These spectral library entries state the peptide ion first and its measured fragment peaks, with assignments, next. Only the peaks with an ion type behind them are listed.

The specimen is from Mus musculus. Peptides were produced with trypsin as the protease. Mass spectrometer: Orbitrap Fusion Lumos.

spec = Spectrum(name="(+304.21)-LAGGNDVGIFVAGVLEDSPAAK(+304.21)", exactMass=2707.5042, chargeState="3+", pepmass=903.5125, peaks=[(120.081, 31, "immonium F"), (219.150, 8, "int(FV-CO)"), (228.135, 6, "int(VAG)"), (243.134, 4, "int(LE)"), (247.145, 6, "int(FV)"), (305.216, 5, "tag ion"), (318.182, 5, "int(GIF)"), (345.727, 6, "y4²⁺"), (418.301, 13, "b1"), (451.322, 27, "y1"), (489.339, 13, "b2"), (522.359, 24, "y2"), (546.359, 5, "b3"), (593.397, 10, "y3"), (603.381, 5, "b4"), (690.450, 53, "y4"), (717.428, 6, "b5"), (777.482, 19, "y5"), (832.452, 53, "b6"), (892.508, 14, "y6"), (931.521, 21, "b7"), (988.542, 100, "b8"), (1021.554, 11, "y7"), (1073.634, 6, "a9"), (1101.627, 35, "b9"), (1134.638, 9, "y8"), (1248.696, 9, "b10"), (1290.732, 4, "y10")])
Match confidence: almost certain

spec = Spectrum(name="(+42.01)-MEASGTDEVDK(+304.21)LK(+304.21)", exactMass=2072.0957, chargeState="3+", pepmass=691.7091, peaks=[(102.056, 56, "immonium E"), (104.054, 31, "immonium M"), (146.065, 29, "a1"), (174.059, 66, "b1"), (303.102, 65, "b2"), (305.216, 33, "tag ion"), (374.140, 22, "b3"), (451.320, 100, "y1"), (498.864, 27, "y3²⁺"), (556.376, 24, "y4²⁺"), (564.408, 34, "y2"), (806.978, 17, "y9²⁺")])
Match confidence: almost certain